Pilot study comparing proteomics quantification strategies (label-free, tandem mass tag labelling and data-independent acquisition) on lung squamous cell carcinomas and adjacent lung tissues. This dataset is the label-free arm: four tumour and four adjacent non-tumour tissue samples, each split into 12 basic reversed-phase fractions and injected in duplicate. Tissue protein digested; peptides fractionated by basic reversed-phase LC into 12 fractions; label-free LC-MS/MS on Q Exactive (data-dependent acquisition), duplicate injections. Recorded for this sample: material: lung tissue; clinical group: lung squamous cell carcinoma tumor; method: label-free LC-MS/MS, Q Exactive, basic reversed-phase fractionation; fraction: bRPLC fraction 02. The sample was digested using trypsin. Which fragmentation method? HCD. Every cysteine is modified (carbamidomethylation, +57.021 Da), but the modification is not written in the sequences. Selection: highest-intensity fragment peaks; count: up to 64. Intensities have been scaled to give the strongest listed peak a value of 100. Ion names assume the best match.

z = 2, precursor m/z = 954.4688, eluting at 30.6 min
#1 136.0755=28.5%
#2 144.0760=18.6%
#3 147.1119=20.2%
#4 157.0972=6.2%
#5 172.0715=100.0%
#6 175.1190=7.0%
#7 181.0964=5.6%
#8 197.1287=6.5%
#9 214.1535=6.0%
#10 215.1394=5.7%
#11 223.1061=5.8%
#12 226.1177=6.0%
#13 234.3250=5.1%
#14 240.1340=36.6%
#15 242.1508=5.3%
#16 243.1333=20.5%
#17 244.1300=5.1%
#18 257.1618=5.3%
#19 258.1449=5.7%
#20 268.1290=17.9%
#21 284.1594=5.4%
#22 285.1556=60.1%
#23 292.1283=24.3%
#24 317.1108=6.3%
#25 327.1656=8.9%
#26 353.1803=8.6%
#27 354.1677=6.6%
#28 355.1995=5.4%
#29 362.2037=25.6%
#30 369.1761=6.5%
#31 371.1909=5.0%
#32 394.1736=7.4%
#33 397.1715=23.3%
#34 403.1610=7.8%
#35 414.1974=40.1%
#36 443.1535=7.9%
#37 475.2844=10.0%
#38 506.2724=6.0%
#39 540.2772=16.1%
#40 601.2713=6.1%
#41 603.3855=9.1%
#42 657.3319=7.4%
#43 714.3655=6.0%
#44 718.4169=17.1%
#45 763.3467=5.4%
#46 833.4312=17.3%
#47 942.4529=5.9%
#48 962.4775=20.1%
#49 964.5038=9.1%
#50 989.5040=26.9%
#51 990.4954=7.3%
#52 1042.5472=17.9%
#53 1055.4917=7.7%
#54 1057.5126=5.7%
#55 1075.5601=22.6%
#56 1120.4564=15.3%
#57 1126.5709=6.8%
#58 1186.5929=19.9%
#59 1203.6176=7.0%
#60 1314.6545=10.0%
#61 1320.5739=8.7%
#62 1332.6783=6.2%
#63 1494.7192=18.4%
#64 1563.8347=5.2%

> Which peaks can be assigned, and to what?
172.0715: b1, 285.1556: b2, 414.1974: b3, 136.0755: imm(Y), 362.2037: y3, 292.1283: internal-YQ, 397.1715: b3-NH3, 1075.5601: y9, 243.1333: internal-LE, 147.1119: y1, 962.4775: y8, 1186.5929: y10-NH3, 144.0760: a1, 1494.7192: y12, 268.1290: b2-NH3, 833.4312: y7, 718.4169: y6, 1314.6545: y11-NH3, 475.2844: y4, 603.3855: y5, 353.1803: internal-QLE-H2O, 657.3319: y11-H2O^2+, 1203.6176: y10, 214.1535: internal-QL-CO, 1057.5126: b8-H2O, 215.1394: internal-LE-CO, 258.1449: y2-NH3, 257.1618: a2, 242.1508: internal-QL, 244.1300: internal-DK, 371.1909: internal-QLE

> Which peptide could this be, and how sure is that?
(carb)-QLEYQQLEDDKLSQK, 99%

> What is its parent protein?
Band 4.1-like protein 3 (EPB41L3, Q9Y2J2), residues 76 to 90.

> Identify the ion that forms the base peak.
The ion observed at m/z 172.0715 is b1. It represents the first residue (Q), charge 1+.

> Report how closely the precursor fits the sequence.
Expected m/z 954.4709; deviation -2.2 ppm.

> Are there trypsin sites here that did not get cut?
missed=1; after K11.